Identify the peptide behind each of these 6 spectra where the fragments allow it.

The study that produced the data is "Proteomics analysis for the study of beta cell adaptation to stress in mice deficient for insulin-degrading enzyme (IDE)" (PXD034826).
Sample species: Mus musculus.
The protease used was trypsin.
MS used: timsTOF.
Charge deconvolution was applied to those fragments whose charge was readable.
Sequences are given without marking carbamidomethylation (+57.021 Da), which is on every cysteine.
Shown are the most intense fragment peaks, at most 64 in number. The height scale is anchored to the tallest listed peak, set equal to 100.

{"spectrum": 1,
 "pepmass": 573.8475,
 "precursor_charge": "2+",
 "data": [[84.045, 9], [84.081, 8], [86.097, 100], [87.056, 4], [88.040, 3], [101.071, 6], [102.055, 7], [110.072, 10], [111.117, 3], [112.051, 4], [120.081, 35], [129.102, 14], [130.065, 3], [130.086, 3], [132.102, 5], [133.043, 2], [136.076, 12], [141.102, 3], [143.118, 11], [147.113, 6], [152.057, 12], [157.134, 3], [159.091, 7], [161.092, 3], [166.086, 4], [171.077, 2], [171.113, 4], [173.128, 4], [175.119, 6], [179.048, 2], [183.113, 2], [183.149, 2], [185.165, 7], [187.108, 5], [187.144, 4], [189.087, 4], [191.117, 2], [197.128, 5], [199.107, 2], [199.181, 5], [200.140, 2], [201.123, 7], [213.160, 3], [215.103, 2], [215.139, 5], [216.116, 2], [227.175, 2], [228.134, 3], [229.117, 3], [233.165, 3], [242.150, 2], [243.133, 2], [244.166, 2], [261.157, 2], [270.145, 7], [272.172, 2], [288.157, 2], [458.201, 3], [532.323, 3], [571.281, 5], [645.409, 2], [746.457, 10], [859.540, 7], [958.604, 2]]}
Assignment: TSVITLLFPR (99%)
Modifications: none
Bonds covered: 7 of 9
Taxon: Mus musculus
Annotation: 86.097 Imm-L/I | 120.081 Imm-F | 161.092 a(2) | 171.077 b(2)-18 | 175.119 y(1) | 185.165 internal VI-28 | 187.108 internal SV | 187.144 internal IT-28 | 189.087 b(2) | 197.128 internal IT-18 | 199.181 internal LL-28 | 213.160 internal VI | 215.139 internal IT | 227.175 internal LL | 233.165 internal LF-28 | 261.157 internal LF | 270.145 b(3)-18 | 272.172 y(2) | 288.157 b(3) | 532.323 y(4) | 645.409 y(5) | 746.457 y(6) | 859.540 y(7) | 958.604 y(8)

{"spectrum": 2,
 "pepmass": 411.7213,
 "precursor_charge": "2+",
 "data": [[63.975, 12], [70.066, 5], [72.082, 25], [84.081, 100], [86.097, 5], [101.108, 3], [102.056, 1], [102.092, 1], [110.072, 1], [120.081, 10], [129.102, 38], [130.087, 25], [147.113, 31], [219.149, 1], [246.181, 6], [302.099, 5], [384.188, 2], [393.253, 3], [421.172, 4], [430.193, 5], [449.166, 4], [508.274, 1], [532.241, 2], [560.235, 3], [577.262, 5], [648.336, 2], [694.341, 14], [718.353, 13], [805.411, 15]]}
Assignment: KGEDFVK (95%)
Modifications: none
Bonds covered: 5 of 6
Taxon: Mus musculus
Annotation: 72.082 Imm-V | 84.081 Imm-K-17 | 101.108 a(1) | 102.056 Imm-E | 120.081 Imm-F | 129.102 y(1)-18 | 130.087 y(1)-17 | 147.113 y(1) | 246.181 y(2) | 302.099 internal GED | 393.253 y(3) | 430.193 b(4) | 449.166 internal GEDF | 508.274 y(4) | 560.235 b(5)-17 | 577.262 b(5) | 694.341 y(6)

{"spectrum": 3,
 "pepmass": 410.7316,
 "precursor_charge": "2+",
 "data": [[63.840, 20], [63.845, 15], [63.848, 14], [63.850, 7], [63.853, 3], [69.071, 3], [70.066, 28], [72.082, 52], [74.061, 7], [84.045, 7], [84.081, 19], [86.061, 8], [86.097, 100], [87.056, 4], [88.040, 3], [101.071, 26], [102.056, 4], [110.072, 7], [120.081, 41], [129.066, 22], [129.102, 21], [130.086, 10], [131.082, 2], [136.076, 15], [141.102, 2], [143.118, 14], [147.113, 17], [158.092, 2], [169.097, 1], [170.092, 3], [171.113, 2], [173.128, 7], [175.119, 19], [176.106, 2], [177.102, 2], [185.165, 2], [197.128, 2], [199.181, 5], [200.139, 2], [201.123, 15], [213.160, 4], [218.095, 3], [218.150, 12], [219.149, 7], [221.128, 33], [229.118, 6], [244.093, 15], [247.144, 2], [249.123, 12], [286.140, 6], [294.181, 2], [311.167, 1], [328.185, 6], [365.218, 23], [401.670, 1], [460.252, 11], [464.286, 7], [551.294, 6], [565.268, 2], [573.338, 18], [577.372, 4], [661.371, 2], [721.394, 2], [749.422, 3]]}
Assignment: AGDLVFAK (95%)
Modifications: none
Bonds covered: 7 of 7
Taxon: Mus musculus
Annotation: 72.082 Imm-V | 84.081 Imm-K-17 | 86.097 Imm-L/I | 88.040 Imm-D | 101.071 a(2) | 120.081 Imm-F | 129.066 b(2) | 129.102 y(1)-18 | 130.086 y(1)-17 | 147.113 y(1) | 185.165 internal LV-28 | 200.139 y(2)-18 | 201.123 y(2)-17 | 213.160 internal LV | 218.150 y(2) | 219.149 internal VF-28 | 229.118 internal DL | 244.093 b(3) | 247.144 internal VF | 286.140 internal GDL | 328.185 internal DLV | 365.218 y(3) | 464.286 y(4) | 577.372 y(5) | 749.422 y(7)

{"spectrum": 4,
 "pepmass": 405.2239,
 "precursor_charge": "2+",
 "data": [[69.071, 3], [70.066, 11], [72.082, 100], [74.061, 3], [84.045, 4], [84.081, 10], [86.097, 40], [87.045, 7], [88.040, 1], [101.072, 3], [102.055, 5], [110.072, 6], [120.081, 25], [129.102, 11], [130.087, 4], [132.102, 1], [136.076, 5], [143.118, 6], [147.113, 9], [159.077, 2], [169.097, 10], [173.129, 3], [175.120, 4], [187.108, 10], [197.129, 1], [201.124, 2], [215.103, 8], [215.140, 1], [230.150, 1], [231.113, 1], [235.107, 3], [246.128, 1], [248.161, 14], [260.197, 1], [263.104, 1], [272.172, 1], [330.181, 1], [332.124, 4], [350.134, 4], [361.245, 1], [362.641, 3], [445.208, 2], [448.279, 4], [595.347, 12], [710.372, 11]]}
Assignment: VDFSITK (95%)
Modifications: none
Bonds covered: 6 of 6
Taxon: Mus musculus
Annotation: 72.082 Imm-V | 74.061 Imm-T | 84.081 Imm-K-17 | 86.097 Imm-L/I | 88.040 Imm-D | 120.081 Imm-F | 129.102 y(1)-18 | 130.087 y(1)-17 | 147.113 y(1) | 173.129 internal SI-28 | 187.108 a(2) | 197.129 internal IT-18 | 201.124 internal SI | 215.103 b(2) | 215.140 internal IT | 230.150 y(2)-18 | 235.107 internal FS | 248.161 y(2) | 263.104 internal DF | 332.124 internal DFS-18 | 350.134 internal DFS | 361.245 y(3) | 448.279 y(4) | 595.347 y(5) | 710.372 y(6)

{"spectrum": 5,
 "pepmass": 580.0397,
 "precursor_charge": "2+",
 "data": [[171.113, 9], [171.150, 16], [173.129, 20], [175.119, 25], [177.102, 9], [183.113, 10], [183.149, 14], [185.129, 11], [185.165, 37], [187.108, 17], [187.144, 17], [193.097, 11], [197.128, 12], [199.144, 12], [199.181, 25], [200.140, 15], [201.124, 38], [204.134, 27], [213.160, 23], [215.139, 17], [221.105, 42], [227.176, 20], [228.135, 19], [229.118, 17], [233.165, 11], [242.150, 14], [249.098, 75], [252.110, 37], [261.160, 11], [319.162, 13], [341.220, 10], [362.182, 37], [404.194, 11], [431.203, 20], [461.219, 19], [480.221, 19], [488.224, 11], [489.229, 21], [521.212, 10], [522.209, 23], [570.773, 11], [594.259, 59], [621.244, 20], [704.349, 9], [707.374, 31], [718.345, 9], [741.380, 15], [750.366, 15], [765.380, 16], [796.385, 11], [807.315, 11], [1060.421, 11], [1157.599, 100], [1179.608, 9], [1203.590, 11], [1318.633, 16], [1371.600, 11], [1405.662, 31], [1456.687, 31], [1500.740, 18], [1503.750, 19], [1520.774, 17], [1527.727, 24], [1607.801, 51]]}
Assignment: unknown

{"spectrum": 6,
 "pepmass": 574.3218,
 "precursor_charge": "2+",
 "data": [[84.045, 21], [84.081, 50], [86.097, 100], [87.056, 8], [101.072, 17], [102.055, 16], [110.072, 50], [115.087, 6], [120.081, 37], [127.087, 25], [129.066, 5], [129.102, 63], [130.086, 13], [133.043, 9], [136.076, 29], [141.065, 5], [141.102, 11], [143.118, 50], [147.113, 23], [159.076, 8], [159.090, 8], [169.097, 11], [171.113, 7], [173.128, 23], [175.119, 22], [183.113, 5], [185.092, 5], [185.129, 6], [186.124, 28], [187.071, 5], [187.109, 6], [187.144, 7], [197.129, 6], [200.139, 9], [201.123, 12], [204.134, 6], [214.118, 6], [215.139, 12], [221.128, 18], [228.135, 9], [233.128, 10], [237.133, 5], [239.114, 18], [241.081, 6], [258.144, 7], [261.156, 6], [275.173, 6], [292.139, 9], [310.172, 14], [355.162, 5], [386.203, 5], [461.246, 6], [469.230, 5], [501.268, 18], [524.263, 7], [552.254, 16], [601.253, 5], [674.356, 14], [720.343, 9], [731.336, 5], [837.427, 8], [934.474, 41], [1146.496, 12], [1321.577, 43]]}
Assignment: no reliable match